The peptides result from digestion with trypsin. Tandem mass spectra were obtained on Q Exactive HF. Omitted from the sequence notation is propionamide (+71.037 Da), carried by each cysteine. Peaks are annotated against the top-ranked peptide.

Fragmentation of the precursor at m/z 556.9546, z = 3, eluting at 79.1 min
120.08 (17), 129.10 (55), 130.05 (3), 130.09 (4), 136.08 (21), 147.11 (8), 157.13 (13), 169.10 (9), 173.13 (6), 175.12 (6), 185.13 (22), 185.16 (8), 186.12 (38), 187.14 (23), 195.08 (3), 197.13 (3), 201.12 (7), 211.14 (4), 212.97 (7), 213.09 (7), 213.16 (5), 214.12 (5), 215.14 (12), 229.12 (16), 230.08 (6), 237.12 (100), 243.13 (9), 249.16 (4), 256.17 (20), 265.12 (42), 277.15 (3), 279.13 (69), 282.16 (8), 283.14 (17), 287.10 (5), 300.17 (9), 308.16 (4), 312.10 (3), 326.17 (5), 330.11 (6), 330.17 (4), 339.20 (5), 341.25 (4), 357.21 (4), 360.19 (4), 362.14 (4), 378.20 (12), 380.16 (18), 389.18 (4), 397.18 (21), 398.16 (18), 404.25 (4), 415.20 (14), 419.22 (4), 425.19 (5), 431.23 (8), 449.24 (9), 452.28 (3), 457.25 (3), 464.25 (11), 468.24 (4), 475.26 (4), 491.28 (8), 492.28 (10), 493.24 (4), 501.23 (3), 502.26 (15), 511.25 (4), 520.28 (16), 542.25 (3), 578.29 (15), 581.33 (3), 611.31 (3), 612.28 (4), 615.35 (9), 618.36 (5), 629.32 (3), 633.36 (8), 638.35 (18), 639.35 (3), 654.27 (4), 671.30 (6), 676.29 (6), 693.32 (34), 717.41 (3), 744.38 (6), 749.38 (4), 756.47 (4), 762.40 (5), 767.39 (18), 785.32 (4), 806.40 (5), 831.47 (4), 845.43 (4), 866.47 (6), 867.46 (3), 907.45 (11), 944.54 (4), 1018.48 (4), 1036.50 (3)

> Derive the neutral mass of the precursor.
1667.842 Da, which is the difference m/z − 1.00728 multiplied by 3.

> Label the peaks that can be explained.
279.13 -> y2; 464.25 -> y4; 578.29 -> y5; 693.32 -> y6; 806.40 -> y7; 907.45 -> y8; 1036.50 -> y9; 265.12 -> b2; 378.20 -> b3; 449.24 -> b4; 520.28 -> b5; 633.36 -> b6; 762.40 -> b7; 744.38 -> b14 2+; 676.29 -> y6-NH3; 1018.48 -> y9-H2O; 360.19 -> b3-H2O; 431.23 -> b4-H2O; 502.26 -> b5-H2O; 615.35 -> b6-H2O; 845.43 -> b8-H2O; 237.12 -> a2; 492.28 -> a5; 256.17 -> int(LAA); 287.10 -> int(DNG); 300.17 -> int(NGK); 330.17 -> int(TLD); 419.22 -> int(YLAA); 136.08 -> imm(Y)

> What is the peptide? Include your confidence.
1) TYLAALETLDNGKPY - 99%

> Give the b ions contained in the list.
b2, b3, b4, b5, b6, b7 and b14.

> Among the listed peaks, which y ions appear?
y2, y4, y5, y6, y7, y8 and y9.

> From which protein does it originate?
Aldehyde dehydrogenase, mitochondrial (ALDH2, P20000), residues 120 to 134.

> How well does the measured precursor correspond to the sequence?
theoretical_mz=556.9542; error=+0.8 ppm.